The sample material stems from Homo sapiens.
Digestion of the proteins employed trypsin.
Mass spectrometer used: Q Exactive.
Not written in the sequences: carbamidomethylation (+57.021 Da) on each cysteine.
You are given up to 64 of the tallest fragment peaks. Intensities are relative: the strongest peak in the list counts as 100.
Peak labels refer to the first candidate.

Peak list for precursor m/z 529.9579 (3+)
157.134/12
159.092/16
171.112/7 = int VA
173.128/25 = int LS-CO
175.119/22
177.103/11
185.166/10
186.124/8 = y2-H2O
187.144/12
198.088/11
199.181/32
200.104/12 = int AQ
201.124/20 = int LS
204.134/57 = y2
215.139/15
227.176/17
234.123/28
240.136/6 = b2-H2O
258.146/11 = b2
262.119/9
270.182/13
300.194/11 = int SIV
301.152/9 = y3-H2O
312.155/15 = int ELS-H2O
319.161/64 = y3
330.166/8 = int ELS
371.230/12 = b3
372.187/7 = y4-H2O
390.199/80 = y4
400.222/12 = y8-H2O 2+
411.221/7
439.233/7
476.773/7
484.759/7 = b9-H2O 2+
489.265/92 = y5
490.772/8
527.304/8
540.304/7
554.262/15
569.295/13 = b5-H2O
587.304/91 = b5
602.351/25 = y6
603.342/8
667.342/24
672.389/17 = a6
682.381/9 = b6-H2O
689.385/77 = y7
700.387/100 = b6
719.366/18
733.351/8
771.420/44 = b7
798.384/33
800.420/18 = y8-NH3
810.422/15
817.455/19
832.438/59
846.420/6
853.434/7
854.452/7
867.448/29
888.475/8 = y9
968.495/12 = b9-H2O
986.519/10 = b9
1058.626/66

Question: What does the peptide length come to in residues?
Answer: A total of 15 residues.

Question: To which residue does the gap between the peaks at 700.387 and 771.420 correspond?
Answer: Spacing 71.033 -> alanine (A), residue mass 71.037.

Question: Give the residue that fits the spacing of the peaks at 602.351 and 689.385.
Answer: The gap comes to 87.034. The residue that fits is serine (S), residue mass 87.032.

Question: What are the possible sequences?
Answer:
#1 KELSEIAQSIVAN(deam)GK (prob. 99%)